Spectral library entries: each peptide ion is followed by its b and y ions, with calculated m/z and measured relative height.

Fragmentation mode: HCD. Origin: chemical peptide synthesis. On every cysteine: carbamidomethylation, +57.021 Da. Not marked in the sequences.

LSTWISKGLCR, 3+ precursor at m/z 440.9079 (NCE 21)
<pre>
201.123   120 [b2]
360.695   40 [y6^2+]
417.237   140 [y7^2+]
488.250   20 [b4]
505.255   70 [y4]
510.276   220 [y8^2+]
560.800   690 [y9^2+]
604.316   1000 [y10^2+]
633.350   20 [y5]
720.382   60 [y6]
833.466   30 [y7]
</pre>

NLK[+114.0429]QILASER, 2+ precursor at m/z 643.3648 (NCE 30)
<pre>
175.119   80 [y1]
228.134   120 [b2]
304.162   50 [y2]
391.194   220 [y3]
462.231   390 [y4]
470.272   410 [b3]
529.801   540 [y8^2+]
575.315   420 [y5]
586.343   450 [y9^2+]
598.331   40 [b4]
688.399   480 [y6]
711.415   80 [b5]
816.457   1000 [y7]
1058.595   370 [y8]
</pre>

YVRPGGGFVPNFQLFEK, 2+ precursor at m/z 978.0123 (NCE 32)
<pre>
147.113   210 [y1]
263.139   30 [b2]
276.155   180 [y2]
419.240   220 [b3]
423.224   360 [y3]
467.251   20 [b9^2+]
515.777   20 [b10^2+]
536.308   230 [y4]
572.799   50 [b11^2+]
573.314   40 [b5]
646.333   180 [b12^2+]
664.366   80 [y5]
687.357   20 [b7]
710.362   200 [b13^2+]
766.904   150 [b14^2+]
768.896   30 [y14^2+]
811.435   50 [y6]
834.426   120 [b8]
840.438   40 [b15^2+]
846.946   40 [y15^2+]
904.960   50 [b16^2+]
925.478   20 [y7]
933.494   1000 [b9]
1022.531   350 [y8]
1030.547   30 [b10]
1121.599   20 [y9]
1144.590   160 [b11]
1291.658   160 [b12]
1419.717   200 [b13]
1532.801   160 [b14]
1536.785   90 [y14]
1679.869   110 [b15]
1808.912   80 [b16]
</pre>

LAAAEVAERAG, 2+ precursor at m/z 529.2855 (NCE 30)
<pre>
147.076   20 [y2]
185.128   1000 [b2]
252.132   20 [y5^2+]
256.166   600 [b3]
301.666   10 [y6^2+]
303.178   120 [y3]
327.203   160 [b4]
366.188   40 [y7^2+]
401.706   30 [y8^2+]
432.220   220 [y4]
437.225   30 [y9^2+]
456.245   180 [b5]
472.743   10 [y10^2+]
503.257   820 [y5]
555.314   50 [b6]
602.326   830 [y6]
626.351   10 [b7]
731.368   770 [y7]
802.405   660 [y8]
873.442   1000 [y9]
944.480   280 [y10]
</pre>

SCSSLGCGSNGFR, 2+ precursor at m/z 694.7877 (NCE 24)
<pre>
175.119   70 [y1]
248.070   330 [b2]
335.102   110 [b3]
379.209   70 [y3]
422.134   50 [b4]
493.252   80 [y4]
535.218   80 [b5]
571.256   50 [y11^2+]
580.284   50 [y5]
637.305   190 [y6]
651.272   90 [y12^2+]
797.336   280 [y7]
854.357   1000 [y8]
967.441   260 [y9]
1054.474   260 [y10]
1141.505   520 [y11]
</pre>

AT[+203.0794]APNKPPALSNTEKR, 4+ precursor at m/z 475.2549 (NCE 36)
<pre>
175.119   120 [y1]
303.214   170 [y2]
324.177   40 [y5^2+]
367.693   70 [y6^2+]
424.235   40 [y7^2+]
432.257   50 [y3]
459.754   10 [y8^2+]
484.604   210 [y13^3+]
508.280   250 [y9^2+]
533.304   120 [y4]
556.807   1000 [y10^2+]
620.854   130 [y11^2+]
647.347   140 [y5]
677.875   40 [y12^2+]
683.354   30 [b12^2+]
726.402   210 [y13^2+]
734.379   380 [y6]
761.920   60 [y14^2+]
847.463   130 [y7]
918.500   70 [y8]
1015.553   230 [y9]
1112.606   660 [y10]
1240.701   20 [y11]
</pre>

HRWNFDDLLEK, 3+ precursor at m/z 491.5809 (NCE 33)
<pre>
147.113   230 [y1]
147.587   10 [b2^2+]
240.627   20 [b3^2+]
276.155   110 [y2]
294.167   60 [b2]
297.648   110 [b4^2+]
371.183   40 [b5^2+]
389.239   60 [y3]
428.696   130 [b6^2+]
480.247   20 [b3]
486.210   1000 [b7^2+]
502.324   40 [y4]
542.752   220 [b8^2+]
594.290   90 [b4]
599.294   30 [b9^2+]
617.350   50 [y5]
663.815   20 [b10^2+]
668.338   40 [y10^2+]
732.377   70 [y6]
741.358   10 [b5]
856.385   20 [b6]
879.446   20 [y7]
971.412   350 [b7]
1084.496   180 [b8]
1197.580   20 [b9]
</pre>

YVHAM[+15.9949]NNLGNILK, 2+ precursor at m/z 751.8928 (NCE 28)
<pre>
147.113   110 [y1]
260.197   160 [y2]
263.139   20 [b2]
373.281   30 [y3]
400.198   280 [b3]
423.682   10 [b7^2+]
471.235   90 [b4]
480.224   30 [b8^2+]
487.324   20 [y4]
544.345   70 [y5]
565.756   90 [b10^2+]
618.270   40 [b5]
620.827   1000 [y11^2+]
622.298   90 [b11^2+]
657.429   20 [y6]
670.361   70 [y12^2+]
732.313   20 [b6]
771.472   20 [y7]
846.356   30 [b7]
885.515   60 [y8]
959.440   40 [b8]
1016.462   30 [b9]
1032.551   100 [y9]
1103.588   170 [y10]
1130.505   110 [b10]
1240.647   50 [y11]
1243.589   80 [b11]
1356.673   40 [b12]
</pre>

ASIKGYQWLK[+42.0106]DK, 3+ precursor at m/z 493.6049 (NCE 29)
<pre>
147.113   310 [y1]
159.076   160 [b2]
262.140   340 [y2]
273.168   90 [y4^2+]
366.208   120 [y5^2+]
374.703   40 [b7^2+]
432.245   960 [y3]
457.277   40 [b5]
467.743   30 [b8^2+]
545.329   1000 [y4]
604.327   420 [y9^2+]
620.340   290 [b6]
660.869   230 [y10^2+]
704.385   410 [y11^2+]
731.409   840 [y5]
748.399   560 [b7]
859.467   30 [y6]
934.478   200 [b8]
1079.552   170 [y8]
</pre>

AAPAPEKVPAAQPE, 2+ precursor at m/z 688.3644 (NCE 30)
<pre>
143.081   10 [b2]
148.060   20 [y1]
240.134   80 [b3]
245.113   1000 [y2]
311.171   50 [b4]
533.282   70 [y10^2+]
612.299   70 [y6]
617.327   40 [y12^2+]
764.430   90 [b8]
861.483   20 [b9]
932.520   10 [b10]
1003.557   30 [b11]
1065.557   100 [y10]
1131.616   170 [b12]
</pre>

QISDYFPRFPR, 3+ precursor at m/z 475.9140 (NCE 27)
<pre>
242.150   10 [b2]
336.701   50 [y5^2+]
410.235   100 [y6^2+]
491.767   460 [y7^2+]
549.280   210 [y8^2+]
592.796   1000 [y9^2+]
649.338   60 [y10^2+]
</pre>

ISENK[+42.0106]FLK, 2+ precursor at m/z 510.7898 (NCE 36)
<pre>
147.113   270 [y1]
201.123   150 [b2]
260.197   130 [y2]
407.265   210 [y3]
454.248   20 [y7^2+]
577.371   140 [y4]
691.414   290 [y5]
761.383   20 [b6]
820.456   220 [y6]
907.488   1000 [y7]
</pre>

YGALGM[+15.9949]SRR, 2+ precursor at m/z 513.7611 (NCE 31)
<pre>
175.119   680 [y1]
221.092   570 [b2]
292.129   1000 [b3]
368.200   70 [y6^2+]
403.719   150 [y7^2+]
405.213   60 [b4]
418.252   50 [y3]
432.229   130 [y8^2+]
622.309   80 [y5]
852.403   200 [b8]
</pre>

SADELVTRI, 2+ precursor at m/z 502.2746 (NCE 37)
<pre>
159.076   520 [b2]
274.103   350 [b3]
288.203   80 [y2]
389.251   370 [y3]
403.146   90 [b4]
488.319   1000 [y4]
516.230   20 [b5]
601.403   630 [y5]
730.446   360 [y6]
845.473   610 [y7]
916.510   30 [y8]
</pre>